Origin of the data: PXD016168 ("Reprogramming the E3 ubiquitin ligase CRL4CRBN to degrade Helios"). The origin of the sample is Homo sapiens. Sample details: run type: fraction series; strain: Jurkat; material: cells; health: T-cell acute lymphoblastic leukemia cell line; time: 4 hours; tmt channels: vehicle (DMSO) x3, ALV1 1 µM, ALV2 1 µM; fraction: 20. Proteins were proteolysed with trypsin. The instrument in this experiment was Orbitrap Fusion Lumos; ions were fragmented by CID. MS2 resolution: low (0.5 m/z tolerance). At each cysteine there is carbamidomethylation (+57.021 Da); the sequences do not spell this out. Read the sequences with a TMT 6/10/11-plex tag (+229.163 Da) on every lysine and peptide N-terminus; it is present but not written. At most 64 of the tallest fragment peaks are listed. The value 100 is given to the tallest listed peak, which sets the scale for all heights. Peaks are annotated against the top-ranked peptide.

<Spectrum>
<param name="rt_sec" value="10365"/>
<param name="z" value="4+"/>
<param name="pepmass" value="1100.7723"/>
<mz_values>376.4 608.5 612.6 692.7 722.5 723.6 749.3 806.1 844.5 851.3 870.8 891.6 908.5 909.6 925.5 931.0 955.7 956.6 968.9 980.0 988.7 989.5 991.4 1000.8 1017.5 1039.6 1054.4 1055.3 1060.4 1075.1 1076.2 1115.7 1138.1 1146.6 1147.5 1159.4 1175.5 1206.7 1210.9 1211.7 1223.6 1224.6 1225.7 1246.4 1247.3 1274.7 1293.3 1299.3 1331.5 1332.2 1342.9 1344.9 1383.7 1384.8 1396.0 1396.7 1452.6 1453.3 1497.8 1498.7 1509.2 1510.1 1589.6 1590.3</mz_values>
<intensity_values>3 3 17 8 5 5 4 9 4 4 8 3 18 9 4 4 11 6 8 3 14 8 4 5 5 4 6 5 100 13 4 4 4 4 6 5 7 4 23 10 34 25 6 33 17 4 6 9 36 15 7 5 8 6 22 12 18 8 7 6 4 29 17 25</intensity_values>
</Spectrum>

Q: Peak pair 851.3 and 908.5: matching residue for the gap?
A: Peak-to-peak difference 57.2; matches glycine (G), residue mass 57.0.

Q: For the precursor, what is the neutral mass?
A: 4399.060 Da. Working: subtract the proton mass 1.00728 from the m/z, then multiply by 4.

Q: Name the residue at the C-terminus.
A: Lysine (K)

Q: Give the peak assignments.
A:
376.4,y1
608.5,y3
722.5,y4
851.3,y5
908.5,y6
1039.6,y7
1223.6,y9
1383.7,y10
692.7,y10^2+
1497.8,y11
749.3,y11^2+
806.1,y12^2+
955.7,y15^2+
988.7,b17^2+
1146.6,b21^2+
1210.9,b23^2+
1246.4,b24^2+
1274.7,b25^2+
1331.5,b26^2+
1396.0,b27^2+
1452.6,b28^2+
1509.2,b29^2+
1589.6,b30^2+
909.6,y6 isotope
1224.6,y9 isotope
1384.8,y10 isotope
1498.7,y11 isotope

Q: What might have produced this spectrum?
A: SALEAGQVSSALTCHSFGDGSGAAGLELNCPSMGENTMK
Match probability: 0.99
Other candidates: none